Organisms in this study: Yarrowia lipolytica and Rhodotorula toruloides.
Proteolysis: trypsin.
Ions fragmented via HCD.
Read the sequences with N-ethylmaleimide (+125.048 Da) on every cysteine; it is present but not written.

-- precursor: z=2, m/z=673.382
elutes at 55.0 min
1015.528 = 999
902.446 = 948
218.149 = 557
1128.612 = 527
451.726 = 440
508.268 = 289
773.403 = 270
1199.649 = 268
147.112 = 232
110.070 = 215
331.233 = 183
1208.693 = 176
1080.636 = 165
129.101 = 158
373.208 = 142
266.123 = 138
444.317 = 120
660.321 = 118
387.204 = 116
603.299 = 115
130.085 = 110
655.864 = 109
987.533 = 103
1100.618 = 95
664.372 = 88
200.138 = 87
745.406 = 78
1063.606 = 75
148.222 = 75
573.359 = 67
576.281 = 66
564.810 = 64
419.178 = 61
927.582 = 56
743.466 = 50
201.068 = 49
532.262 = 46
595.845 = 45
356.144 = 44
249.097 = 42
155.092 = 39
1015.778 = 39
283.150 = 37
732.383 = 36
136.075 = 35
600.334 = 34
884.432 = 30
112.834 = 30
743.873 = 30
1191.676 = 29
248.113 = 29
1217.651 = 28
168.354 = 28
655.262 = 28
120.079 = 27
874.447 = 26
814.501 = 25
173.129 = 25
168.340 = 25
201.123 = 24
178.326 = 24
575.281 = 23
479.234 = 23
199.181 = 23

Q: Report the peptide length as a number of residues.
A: Residues: 12.

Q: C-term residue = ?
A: It is lysine (K).

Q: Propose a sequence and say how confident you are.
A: HQH(+15.99)LAGIELIAK
Match probability: 90%

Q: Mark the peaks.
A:
| m/z | ion |
|---|---|
| 110.07 | imm H |
| 129.10 | y1-H2O+ |
| 130.09 | y1-NH3+ |
| 147.11 | y1+ |
| 200.14 | y2-H2O+ |
| 201.12 | y2-NH3+ |
| 218.15 | y2+ |
| 248.11 | b2-H2O+ |
| 249.10 | b2-NH3+ |
| 266.12 | b2+ |
| 331.23 | y3+ |
| 387.20 | b7++ |
| 419.18 | b3+ |
| 444.32 | y4+ |
| 451.73 | b8++ |
| 508.27 | b9++ |
| 532.26 | b4+ |
| 564.81 | b10++ |
| 573.36 | y5+ |
| 595.85 | y11-H2O++ |
| 600.33 | b11++ |
| 603.30 | b5+ |
| 660.32 | b6+ |
| 664.37 | parent-H2O++ |
| 743.47 | y7+ |
| 745.41 | a7+ |
| 773.40 | b7+ |
| 814.50 | y8+ |
| 874.45 | a8+ |
| 884.43 | b8-H2O+ |
| 902.45 | b8+ |
| 927.58 | y9+ |
| 987.53 | a9+ |
| 1015.53 | b9+ |
| 1063.61 | y10-NH3+ |
| 1080.64 | y10+ |
| 1100.62 | a10+ |
| 1128.61 | b10+ |
| 1191.68 | y11-NH3+ |
| 1199.65 | b11+ |
| 1208.69 | y11+ |

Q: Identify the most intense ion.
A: The signal at m/z 1015.528 is annotated b9+: the first 9 residues (HQHLAGIEL), charge 1+.

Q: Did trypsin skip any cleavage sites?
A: No, none.